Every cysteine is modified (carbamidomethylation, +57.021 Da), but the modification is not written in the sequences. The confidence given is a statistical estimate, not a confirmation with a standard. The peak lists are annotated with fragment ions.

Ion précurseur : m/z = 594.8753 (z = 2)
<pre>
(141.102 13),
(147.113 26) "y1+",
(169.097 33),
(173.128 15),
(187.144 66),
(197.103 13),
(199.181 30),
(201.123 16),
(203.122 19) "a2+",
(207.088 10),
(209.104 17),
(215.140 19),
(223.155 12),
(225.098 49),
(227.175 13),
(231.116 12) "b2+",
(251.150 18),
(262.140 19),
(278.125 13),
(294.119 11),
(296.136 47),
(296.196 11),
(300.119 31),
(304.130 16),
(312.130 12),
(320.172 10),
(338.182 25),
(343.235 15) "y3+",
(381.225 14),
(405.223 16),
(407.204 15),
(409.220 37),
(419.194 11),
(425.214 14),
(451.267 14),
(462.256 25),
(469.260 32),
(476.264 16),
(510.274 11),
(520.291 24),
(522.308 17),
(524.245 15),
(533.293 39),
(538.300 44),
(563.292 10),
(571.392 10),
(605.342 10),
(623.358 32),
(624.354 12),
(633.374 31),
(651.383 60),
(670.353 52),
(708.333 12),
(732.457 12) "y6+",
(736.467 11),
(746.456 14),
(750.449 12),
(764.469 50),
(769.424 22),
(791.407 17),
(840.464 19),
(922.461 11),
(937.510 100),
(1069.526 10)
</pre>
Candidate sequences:
#1 MVLIYLLPVK (strong)
Formula: C59H101N11O12S
Calculated mass: 1187.7352 Da
Precursor mass error: +0.7 ppm
Bonds covered: 4 of 9
Taxon: Bos taurus
Observed mass: 1187.736 Da
Order not shown by the fragments: M1-V2, Y5-L7, P8-V9

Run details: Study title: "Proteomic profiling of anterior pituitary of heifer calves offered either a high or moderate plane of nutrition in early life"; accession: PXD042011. The origin of the sample is Bos taurus. Frozen pituitary tissue was bead-homogenised and the protein extracted, then digested with the PreOmics iST kit. Label-free LC-MS/MS used an M-Class UPLC coupled to a Q Exactive HF-X in random order. Proteins were quantified with MaxQuant. Sample details: material: anterior pituitary; treatment: high plane of nutrition; time: 21 weeks of age. Digest: trypsin. Fragmentation was carried out by HCD.